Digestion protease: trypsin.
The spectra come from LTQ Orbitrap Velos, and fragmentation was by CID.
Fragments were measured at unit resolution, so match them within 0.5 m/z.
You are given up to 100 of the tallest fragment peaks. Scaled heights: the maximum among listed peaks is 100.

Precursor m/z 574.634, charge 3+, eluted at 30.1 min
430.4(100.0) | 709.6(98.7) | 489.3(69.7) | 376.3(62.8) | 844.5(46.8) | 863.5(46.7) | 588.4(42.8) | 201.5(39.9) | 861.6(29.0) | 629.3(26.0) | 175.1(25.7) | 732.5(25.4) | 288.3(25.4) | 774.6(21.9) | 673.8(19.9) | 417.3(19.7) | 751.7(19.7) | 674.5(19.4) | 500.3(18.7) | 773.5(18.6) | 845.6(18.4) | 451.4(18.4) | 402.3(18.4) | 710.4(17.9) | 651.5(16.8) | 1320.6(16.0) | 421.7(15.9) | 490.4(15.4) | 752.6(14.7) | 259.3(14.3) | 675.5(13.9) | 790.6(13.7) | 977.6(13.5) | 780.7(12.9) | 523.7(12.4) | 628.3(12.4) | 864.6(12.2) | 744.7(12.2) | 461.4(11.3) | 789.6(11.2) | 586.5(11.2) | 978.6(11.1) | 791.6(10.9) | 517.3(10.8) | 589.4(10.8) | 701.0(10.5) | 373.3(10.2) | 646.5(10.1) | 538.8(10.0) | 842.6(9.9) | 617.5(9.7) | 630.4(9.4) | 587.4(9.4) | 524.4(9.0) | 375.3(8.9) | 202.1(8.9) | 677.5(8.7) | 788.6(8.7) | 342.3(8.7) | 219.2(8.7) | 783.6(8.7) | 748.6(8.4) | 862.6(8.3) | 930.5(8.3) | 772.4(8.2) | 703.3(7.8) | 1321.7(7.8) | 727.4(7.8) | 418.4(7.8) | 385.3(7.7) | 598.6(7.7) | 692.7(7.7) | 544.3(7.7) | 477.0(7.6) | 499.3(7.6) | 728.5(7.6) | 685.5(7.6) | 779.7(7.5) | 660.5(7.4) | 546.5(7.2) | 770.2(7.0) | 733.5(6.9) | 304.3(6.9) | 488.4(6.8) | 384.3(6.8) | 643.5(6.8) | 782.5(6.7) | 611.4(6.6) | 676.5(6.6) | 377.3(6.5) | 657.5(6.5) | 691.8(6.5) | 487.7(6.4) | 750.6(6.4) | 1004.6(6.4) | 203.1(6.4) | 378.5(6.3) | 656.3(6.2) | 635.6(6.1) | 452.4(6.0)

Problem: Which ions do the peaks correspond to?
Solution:
* 175.1 = y1
* 259.3 = y4++
* 373.3 = y6++
* 376.3 = b1
* 377.3 = b1 isotope
* 384.3 = y3-H2O
* 385.3 = y3-NH3
* 402.3 = y3
* 430.4 = y7++
* 461.4 = a2
* 489.3 = b2 or b6++
* 499.3 = y4-H2O
* 500.3 = y4-NH3
* 517.3 = y4
* 538.8 = b7++
* 588.4 = b3
* 589.4 = b3 isotope
* 617.5 = y10++
* 628.3 = y5-H2O
* 629.3 = y5-NH3
* 630.4 = y5-NH3 isotope
* 673.8 = y11++
* 727.4 = y6-H2O
* 748.6 = b4
* 774.6 = b11++
* 863.5 = b5
* 864.6 = b5 isotope
* 977.6 = b6
* 1320.6 = b9
* 1321.7 = b9 isotope

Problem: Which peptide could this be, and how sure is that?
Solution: [iTRAQ8plex]-ALVC[Carbamidomethyl]DNVEDARR
ID confidence: 0.99
Close rivals: nothing close